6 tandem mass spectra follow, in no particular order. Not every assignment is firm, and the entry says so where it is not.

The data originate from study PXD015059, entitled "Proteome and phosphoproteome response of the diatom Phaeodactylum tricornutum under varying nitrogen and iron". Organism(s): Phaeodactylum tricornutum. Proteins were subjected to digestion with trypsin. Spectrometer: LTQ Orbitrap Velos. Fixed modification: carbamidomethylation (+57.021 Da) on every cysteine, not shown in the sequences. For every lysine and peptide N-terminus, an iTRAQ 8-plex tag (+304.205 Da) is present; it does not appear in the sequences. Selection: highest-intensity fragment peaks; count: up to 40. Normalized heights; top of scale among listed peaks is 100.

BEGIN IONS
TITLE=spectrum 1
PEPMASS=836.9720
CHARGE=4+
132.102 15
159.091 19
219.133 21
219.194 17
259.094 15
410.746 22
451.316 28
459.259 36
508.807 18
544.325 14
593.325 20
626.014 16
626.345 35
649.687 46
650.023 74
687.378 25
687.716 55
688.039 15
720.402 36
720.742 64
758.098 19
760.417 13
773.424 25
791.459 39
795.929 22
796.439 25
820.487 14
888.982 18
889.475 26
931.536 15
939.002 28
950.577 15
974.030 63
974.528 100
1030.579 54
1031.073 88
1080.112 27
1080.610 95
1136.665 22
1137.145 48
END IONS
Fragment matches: 132.102: y_1+, 219.133: y_2+, 974.528: y_11+, 760.417: b_8++, 795.929: b_9++, 888.982: b_10++, 974.030: b_12++, 1030.579: b_13++, 1080.112: b_14++, 1136.665: b_15++, 687.378: b_7-H2O++, 626.345: a_3+, 159.091: imm(W), 1031.073: b_13++ M+1
Match: SDFTKGFQAWVALVLVIAAADGVASSL
Conf.: 90%
Modified residues: only the fixed ones
Calculated mass: 3343.8641 Da
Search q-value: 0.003
Taxon: Phaeodactylum tricornutum
Order not shown by the fragments: S1-Q8, V11-A12, I17-S25

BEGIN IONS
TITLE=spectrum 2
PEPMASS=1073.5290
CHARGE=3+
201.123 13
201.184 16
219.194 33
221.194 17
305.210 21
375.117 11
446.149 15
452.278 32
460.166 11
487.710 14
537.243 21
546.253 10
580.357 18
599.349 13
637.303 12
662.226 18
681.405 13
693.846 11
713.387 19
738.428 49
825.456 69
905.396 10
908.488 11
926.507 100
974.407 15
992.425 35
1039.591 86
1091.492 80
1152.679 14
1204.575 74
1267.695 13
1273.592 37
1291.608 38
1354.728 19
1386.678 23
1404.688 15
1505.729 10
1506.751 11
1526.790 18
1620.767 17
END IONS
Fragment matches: -
Match: none found

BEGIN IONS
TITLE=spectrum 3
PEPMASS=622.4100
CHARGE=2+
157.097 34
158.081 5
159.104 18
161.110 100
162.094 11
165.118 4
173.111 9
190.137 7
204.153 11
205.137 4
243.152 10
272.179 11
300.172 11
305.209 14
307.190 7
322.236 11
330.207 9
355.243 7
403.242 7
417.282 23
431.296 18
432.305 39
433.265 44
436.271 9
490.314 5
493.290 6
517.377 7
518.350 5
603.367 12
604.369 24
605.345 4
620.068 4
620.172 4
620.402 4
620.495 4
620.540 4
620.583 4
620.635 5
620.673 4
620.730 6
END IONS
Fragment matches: -
Match: no reliable match

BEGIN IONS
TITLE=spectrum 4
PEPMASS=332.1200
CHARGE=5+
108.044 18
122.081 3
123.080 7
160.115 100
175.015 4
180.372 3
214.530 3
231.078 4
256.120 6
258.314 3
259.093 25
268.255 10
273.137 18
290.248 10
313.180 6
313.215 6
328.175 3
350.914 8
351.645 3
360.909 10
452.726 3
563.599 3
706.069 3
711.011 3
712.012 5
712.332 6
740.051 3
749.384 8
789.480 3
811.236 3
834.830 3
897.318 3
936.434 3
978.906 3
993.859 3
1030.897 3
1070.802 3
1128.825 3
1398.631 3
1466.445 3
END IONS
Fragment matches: -
Match: unidentified

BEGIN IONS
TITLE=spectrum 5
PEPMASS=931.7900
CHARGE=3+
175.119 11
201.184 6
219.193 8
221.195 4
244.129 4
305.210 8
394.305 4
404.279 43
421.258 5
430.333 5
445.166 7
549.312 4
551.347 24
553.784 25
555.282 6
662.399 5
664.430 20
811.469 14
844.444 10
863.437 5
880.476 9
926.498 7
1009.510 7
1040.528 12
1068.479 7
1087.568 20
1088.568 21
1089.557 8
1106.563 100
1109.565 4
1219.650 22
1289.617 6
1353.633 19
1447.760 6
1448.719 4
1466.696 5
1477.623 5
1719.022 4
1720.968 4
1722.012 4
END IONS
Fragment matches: -
Match: not identified

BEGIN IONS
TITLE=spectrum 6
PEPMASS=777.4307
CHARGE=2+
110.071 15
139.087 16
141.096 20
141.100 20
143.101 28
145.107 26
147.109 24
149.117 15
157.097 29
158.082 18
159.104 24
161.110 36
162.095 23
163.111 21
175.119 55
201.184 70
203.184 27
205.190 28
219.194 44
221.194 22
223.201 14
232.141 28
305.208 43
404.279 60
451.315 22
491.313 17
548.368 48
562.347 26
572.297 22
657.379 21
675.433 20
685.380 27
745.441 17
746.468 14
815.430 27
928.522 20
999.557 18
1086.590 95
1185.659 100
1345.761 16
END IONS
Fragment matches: 175.119: y_1+, 404.279: b_1+, 491.313: b_2+, 562.347: b_3+, 675.433: b_4+, 746.468: b_5+, 815.430: y_8-CH4SO+, 928.522: y_9-CH4SO+, 999.557: y_10-CH4SO+, 1086.590: y_11-CH4SO+
Match: VSAIASNAITM(+15.99)R
Conf.: 85%
Modified residues: oxidation on M11
Calculated mass: 1552.8550 Da
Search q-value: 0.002
Taxon: Phaeodactylum tricornutum
Order not shown by the fragments: S6-M11